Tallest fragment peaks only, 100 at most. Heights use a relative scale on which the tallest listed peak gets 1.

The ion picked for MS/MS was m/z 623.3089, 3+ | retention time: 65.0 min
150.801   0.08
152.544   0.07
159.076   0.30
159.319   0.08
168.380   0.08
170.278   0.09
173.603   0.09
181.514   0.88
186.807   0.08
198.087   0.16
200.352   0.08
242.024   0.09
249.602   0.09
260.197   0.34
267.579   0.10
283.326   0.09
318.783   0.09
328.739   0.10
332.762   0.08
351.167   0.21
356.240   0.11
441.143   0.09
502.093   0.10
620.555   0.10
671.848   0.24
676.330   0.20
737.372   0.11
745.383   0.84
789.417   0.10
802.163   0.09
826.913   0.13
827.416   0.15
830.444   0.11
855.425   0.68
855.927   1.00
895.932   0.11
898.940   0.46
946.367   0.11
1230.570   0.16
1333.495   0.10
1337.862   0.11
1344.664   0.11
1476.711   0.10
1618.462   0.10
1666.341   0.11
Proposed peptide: ASGYFNRPWLWDDIK
Probability correct: 99%
Mods: none
Protein: Uncharacterized protein (CHLRE_16g681500v5, A0A2K3CV26)
Position in protein: 115-129
Organism: Chlamydomonas reinhardtii
Observed mass: 1866.905 Da
Order not shown by the fragments: N6-W9, W11-D13, I14-K15
Peak annotations: 855.927 is y13 2+ M+1, 745.383 is y11 2+, 855.425 is y13 2+, 898.940 is y14 2+, 260.197 is y2, 159.076 is b2, 671.848 is y10 2+, 676.330 is y5, 198.087 is b3-H2O, 827.416 is y12 2+ M+1, 826.913 is y12 2+, 789.417 is y6

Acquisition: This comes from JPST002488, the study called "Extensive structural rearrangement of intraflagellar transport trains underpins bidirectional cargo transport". Sample source (organism): Chlamydomonas reinhardtii. Protease for the digest: trypsin. Data acquired on Orbitrap Eclipse.